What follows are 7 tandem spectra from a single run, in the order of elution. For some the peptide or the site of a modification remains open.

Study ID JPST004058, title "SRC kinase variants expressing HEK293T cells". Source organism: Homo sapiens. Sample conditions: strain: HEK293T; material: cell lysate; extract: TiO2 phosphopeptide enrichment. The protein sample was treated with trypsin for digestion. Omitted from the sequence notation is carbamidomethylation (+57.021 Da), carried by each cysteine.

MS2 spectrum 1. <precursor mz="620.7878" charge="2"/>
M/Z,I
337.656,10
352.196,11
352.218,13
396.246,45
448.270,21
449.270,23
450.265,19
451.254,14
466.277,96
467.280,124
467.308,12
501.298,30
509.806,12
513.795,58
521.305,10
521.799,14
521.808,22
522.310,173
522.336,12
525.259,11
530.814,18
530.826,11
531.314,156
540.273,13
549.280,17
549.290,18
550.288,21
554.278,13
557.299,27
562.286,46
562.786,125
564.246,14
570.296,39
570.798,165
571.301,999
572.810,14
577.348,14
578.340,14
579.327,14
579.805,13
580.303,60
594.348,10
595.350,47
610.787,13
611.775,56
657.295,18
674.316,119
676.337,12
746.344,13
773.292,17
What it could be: unidentified

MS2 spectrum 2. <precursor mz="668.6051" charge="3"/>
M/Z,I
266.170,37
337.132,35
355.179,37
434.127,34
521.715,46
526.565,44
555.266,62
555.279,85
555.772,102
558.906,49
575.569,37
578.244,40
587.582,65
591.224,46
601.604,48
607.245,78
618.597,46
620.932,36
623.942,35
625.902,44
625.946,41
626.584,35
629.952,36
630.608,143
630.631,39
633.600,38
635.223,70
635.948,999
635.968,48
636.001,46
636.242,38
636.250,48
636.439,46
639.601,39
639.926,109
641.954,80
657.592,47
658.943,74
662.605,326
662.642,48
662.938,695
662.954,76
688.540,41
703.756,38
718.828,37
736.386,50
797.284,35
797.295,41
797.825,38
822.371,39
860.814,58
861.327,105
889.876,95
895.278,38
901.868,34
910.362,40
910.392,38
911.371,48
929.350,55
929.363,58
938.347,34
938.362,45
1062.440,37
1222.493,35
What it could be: {"SPY(+79.97)GSRS(+79.97)PFEHSVEHK": "very low, 30%", "S(+79.97)PYGSRS(+79.97)PFEHSVEHK": "very low, 20%", "S(+79.97)PY(+79.97)GSRSPFEHSVEHK": "very low, 15%", "SPY(+79.97)GS(+79.97)RSPFEHSVEHK": "very low, 10%"}
Positional isomers that this scan does not fully resolve.
Assignments, assuming the first:
mz,ion
555.266,y9^2+
607.245,y14^3+
635.948,prec-98^3+
662.605,prec-18^3+
662.938,prec-17^3+
736.386,y6
797.295,b7-98
860.814,b14^2+
895.278,b7
901.868,y14-17^2+
910.362,y14^2+
929.350,b15^2+

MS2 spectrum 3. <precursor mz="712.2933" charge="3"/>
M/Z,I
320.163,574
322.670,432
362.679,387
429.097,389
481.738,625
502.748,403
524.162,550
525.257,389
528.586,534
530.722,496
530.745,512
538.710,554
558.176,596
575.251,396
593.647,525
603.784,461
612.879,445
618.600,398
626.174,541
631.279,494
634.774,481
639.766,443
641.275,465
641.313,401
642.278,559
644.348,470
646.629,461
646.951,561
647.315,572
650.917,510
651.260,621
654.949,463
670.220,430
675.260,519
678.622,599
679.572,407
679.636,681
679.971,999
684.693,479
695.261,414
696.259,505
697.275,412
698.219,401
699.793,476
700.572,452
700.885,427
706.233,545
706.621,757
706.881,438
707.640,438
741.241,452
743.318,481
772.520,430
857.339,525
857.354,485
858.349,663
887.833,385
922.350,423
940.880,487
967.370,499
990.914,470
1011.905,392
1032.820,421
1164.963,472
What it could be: {"IACKS(+79.97)PPPESMDTPTS(+79.97)TR": "very low, 35%", "IACKS(+79.97)PPPESMDTPT(+79.97)STR": "very low, 20%", "IACKS(+79.97)PPPESMDTPTST(+79.97)R": "very low, 15%", "IACKS(+79.97)PPPESMDT(+79.97)PTSTR": "very low, 15%"}
Positional isomers that this scan does not fully resolve.
Assignments, assuming the first:
mz,ion
320.163,b6-98^2+
322.670,y6-98^2+
481.738,b9-98^2+
525.257,b10-98^2+
530.722,b9^2+
639.766,b11^2+
641.275,y5
644.348,y6-98
650.917,y16^3+
651.260,y11^2+
679.636,prec-98^3+
679.971,prec-98^3+ isotope
697.275,b12^2+
699.793,y12^2+
706.621,prec-17^3+
857.339,y7
967.370,y16-17^2+

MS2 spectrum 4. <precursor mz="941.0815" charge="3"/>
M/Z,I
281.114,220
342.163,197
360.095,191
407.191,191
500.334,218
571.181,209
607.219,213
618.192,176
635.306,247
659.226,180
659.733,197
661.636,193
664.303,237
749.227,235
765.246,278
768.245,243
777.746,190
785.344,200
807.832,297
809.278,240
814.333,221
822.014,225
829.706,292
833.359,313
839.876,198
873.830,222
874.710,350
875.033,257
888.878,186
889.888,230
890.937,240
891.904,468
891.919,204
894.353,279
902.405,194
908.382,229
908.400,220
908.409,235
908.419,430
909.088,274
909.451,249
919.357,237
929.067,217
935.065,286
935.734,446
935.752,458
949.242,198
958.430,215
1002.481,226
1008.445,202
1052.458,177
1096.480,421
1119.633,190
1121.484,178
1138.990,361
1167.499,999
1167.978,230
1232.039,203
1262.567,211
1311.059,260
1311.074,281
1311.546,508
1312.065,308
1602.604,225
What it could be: {"VTGTEGSSSTLVDY(+79.97)TSTSSTGGS(+79.97)PVRK": "very low, 10%", "VTGTEGSSSTLVDYTSTSS(+79.97)TGGS(+79.97)PVRK": "very low, 5%", "VTGTEGSSSTLVDYTSTS(+79.97)STGGS(+79.97)PVRK": "very low, 5%", "VTGTEGSSSTLVDYTS(+79.97)TSSTGGS(+79.97)PVRK": "very low, 5%"}
Positional isomers that this scan does not fully resolve.
Assignments, assuming the first:
mz,ion
664.303,y13-17^2+
908.419,prec-98^3+
935.065,prec-18^3+
1002.481,b11-18
1008.445,y18^2+
1138.990,y21^2+
1167.499,y22^2+
1232.039,y23^2+
1311.059,y25^2+

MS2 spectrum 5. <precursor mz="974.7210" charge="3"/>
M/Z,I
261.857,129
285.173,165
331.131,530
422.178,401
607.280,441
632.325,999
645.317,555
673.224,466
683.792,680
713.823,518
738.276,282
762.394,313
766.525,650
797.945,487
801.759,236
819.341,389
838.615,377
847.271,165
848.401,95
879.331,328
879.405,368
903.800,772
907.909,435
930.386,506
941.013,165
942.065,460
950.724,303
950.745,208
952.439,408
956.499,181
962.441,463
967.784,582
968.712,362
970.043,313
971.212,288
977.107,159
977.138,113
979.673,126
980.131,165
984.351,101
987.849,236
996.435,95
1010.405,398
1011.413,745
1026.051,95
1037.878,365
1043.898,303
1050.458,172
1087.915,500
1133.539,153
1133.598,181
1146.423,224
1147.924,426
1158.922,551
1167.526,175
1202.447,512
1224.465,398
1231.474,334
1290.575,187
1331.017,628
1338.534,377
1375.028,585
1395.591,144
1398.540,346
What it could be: {"SSSSLGSGSSRDS(+79.97)ISSDS(+79.97)ETSEPLSCR": "very low, 10%", "S(+79.97)SSSLGS(+79.97)GSSRDSISSDSETSEPLSCR": "very low, 5%", "SSSSLGSGSSRDS(+79.97)ISS(+79.97)DSETSEPLSCR": "very low, 5%", "SSSSLGSGSS(+79.97)RDSISSDS(+79.97)ETSEPLSCR": "very low, 5%"}
Positional isomers that this scan does not fully resolve.
Assignments, assuming the first:
mz,ion
331.131,b4-18
422.178,y3
632.325,y5
819.341,b10-18
848.401,y7
942.065,prec-98^3+
968.712,prec-18^3+
1037.878,b20^2+
1158.922,y20^2+
1202.447,y21^2+
1290.575,b14-98
1331.017,y24^2+

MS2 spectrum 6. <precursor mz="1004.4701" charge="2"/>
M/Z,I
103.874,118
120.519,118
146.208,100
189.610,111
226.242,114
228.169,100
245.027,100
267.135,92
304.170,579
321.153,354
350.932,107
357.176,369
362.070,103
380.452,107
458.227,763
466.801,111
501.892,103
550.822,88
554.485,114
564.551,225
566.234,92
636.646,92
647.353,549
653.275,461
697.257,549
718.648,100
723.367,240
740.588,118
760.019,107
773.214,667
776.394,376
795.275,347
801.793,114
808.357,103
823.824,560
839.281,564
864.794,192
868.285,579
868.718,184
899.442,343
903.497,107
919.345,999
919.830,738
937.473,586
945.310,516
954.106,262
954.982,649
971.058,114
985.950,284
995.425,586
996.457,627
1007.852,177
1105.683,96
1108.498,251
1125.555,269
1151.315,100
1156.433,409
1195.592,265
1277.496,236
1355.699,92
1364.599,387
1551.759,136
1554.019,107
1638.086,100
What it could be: unidentified

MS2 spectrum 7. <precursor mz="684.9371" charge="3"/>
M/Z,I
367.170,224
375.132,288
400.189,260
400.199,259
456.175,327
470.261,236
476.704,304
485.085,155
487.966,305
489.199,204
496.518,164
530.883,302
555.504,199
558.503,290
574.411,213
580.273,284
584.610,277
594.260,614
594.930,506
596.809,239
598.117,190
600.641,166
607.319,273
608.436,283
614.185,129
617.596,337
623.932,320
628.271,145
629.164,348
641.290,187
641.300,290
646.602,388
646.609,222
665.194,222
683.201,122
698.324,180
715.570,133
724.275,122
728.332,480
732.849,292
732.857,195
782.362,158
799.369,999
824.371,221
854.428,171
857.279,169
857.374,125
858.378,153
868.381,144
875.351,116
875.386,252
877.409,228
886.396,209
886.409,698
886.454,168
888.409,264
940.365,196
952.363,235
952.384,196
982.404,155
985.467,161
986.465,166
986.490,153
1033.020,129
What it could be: {"S(+79.97)SSMS(+79.97)SIDLVSASDDVHR": "very low, 20%", "S(+79.97)SSMSS(+79.97)IDLVSASDDVHR": "very low, 15%", "SSS(+79.97)MSS(+79.97)IDLVSASDDVHR": "very low, 10%", "SS(+79.97)SMSS(+79.97)IDLVSASDDVHR": "very low, 10%"}
Positional isomers that this scan does not fully resolve.
Assignments, assuming the first:
mz,ion
375.132,b4-98
400.189,y7^2+
629.164,b6-98
641.300,y5
728.332,y6
799.369,y7
857.279,b8-98
886.396,y8
985.467,y9
986.465,y9 isotope